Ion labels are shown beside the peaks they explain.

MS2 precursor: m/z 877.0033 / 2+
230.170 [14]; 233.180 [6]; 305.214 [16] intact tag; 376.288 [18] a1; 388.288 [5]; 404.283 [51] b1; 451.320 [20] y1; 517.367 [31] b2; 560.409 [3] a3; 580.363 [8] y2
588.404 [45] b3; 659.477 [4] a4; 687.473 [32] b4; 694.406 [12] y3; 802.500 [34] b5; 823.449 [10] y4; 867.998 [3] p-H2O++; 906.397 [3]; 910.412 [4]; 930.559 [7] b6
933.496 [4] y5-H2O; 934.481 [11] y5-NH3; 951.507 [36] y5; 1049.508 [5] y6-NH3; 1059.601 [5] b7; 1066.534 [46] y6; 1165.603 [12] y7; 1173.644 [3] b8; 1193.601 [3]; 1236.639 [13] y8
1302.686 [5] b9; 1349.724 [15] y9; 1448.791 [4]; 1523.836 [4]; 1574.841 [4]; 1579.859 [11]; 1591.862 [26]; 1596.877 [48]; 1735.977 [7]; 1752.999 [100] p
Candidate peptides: {"(+304.21)-VLAVN(+0.98)QENEK(+304.21)": 0.99}
Mods: a TMTpro tag on the N-terminus, deamidation on N5 and a TMTpro tag on K10; Molecular formula: C64[13C]14H131N15[15N]4O25; Monoisotopic mass: 1751.9915 Da; Precursor mass error: +0.3 ppm; Intensity explained: 80%; Bond coverage: 9 of 9; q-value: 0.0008; Measured neutral mass: 1751.992 Da

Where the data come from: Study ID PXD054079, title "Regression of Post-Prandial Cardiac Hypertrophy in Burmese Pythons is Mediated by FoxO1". The sample originates from Python bivittatus. The study asks how post-prandial cardiac hypertrophy in Burmese pythons regresses during fasting after a meal. Python ventricular tissue from several feeding timepoints (2 pythons per timepoint, 2 preparations per ventricle) was profiled by TMT-based proteomics alongside transcriptomics, and FoxO1 function was tested in cultured cardiomyocytes treated with post-fed python plasma. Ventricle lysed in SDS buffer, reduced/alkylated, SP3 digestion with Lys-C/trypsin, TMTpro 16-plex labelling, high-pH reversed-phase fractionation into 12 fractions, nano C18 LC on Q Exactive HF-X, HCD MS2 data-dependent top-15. Experimental condition: material: heart ventricle tissue; mixed: pooled feeding timepoints (TMT multiplex). Digestion: trypsin. The instrument in this experiment was Q Exactive HF-X. Fragments with a clear isotope pattern were recalculated as singly charged ions.